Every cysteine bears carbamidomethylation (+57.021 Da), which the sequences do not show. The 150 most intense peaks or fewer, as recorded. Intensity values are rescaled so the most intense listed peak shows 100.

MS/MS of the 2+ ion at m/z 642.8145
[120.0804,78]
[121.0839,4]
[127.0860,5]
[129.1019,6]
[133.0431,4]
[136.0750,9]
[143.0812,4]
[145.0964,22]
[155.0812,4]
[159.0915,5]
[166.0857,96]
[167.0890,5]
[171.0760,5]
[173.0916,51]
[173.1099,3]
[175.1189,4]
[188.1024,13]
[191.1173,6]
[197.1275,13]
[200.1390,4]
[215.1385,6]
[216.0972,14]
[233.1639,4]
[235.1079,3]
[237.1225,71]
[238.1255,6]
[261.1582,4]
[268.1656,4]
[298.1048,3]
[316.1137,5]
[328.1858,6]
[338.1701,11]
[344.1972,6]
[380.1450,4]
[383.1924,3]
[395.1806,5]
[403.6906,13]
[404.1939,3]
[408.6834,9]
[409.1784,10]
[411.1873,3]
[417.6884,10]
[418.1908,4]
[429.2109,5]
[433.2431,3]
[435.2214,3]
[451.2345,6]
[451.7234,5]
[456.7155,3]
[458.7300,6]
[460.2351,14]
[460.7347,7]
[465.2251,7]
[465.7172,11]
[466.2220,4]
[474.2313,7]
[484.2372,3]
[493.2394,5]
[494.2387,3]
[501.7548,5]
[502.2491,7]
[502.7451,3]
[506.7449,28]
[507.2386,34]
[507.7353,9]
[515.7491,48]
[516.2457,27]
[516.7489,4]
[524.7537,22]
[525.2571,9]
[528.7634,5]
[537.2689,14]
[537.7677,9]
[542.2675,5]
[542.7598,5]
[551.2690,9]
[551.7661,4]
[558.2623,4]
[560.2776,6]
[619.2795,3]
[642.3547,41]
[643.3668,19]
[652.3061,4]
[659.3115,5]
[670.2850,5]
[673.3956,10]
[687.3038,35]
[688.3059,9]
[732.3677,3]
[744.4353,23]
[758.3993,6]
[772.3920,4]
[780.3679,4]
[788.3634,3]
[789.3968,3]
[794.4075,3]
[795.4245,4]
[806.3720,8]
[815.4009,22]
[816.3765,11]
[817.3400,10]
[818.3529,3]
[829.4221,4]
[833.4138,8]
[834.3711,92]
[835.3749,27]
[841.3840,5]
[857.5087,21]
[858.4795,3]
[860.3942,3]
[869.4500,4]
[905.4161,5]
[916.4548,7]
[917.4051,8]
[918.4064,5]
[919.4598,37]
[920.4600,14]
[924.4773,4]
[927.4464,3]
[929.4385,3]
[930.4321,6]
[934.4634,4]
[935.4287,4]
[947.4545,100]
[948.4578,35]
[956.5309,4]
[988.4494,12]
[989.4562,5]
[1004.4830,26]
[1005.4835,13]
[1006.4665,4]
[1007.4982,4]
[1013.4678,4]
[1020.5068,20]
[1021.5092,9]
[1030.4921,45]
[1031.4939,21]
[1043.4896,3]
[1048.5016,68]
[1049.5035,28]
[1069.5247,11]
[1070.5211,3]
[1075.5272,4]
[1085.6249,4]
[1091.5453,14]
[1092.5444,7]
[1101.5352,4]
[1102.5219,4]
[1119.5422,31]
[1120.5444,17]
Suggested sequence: NTGREEFLTAF (prob. 99%)
Formula: C57H85N15O19
Calculated monoisotopic mass: 1283.6146 Da
Share of listed intensity explained: 67%
Bond coverage: 7 of 10
Source protein: IgGFc-binding protein (FCGBP, Q9Y6R7)
Residues: 30-40
Species: Homo sapiens
Measured neutral mass: 1283.614 Da
Order not fixed by the main ion series: N1-T2, G3-E5
Labelled peaks: Imm-F 120.0804 | Imm-F iso1 121.0839 | int TA-CO 145.0964 | int TA-H2O 155.0812 | y1 166.0857 | y1 iso1 167.0890 | int TA 173.0916 | a2 188.1024 | int LT-H2O 197.1275 | int LT 215.1385 | b2 216.0972 | int FL-CO 233.1639 | y2 237.1225 | y2 iso1 238.1255 | int FL 261.1582 | y3 338.1701 | b7-H2O 2+ 408.6834 | b7-NH3 2+ 409.1784 | b7 2+ 417.6884 | b7 2+ iso1 418.1908 | y4-H2O 433.2431 | b8-H2O 2+ 465.2251 | b8-NH3 2+ 465.7172 | b8-NH3 2+ iso1 466.2220 | b8 2+ 474.2313 | b9-H2O 2+ 515.7491 | b9-H2O 2+ iso1 516.2457 | b9-H2O 2+ iso2 516.7489 | b9 2+ 524.7537 | b9 2+ iso1 525.2571 | b10-H2O 2+ 551.2690 | b10-H2O 2+ iso1 551.7661 | b5 558.2623 | b10 2+ 560.2776 | a6 659.3115 | b6 687.3038 | b6 iso1 688.3059 | a7 806.3720 | b7-NH3 817.3400 | b7 834.3711 | b7 iso1 835.3749 | a8 919.4598 | a8 iso1 920.4600 | b8-H2O 929.4385 | b8-NH3 930.4321 | b8 947.4545 | b8 iso1 948.4578 | a9 1020.5068 | a9 iso1 1021.5092 | b9-H2O 1030.4921 | b9-H2O iso1 1031.4939 | b9 1048.5016 | b9 iso1 1049.5035 | y9 1069.5247 | y9 iso1 1070.5211 | a10 1091.5453 | a10 iso1 1092.5444 | b10-H2O 1101.5352 | b10-NH3 1102.5219 | b10 1119.5422 | b10 iso1 1120.5444

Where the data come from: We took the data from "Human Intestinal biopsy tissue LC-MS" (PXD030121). The biological material was derived from Homo sapiens. Conditions of this sample: material: colon biopsy tissue; clinical group: severe ulcerative colitis; treatment: none (no infliximab history). Proteins were subjected to digestion with trypsin. Run on Orbitrap Exploris 480, fragmented with HCD.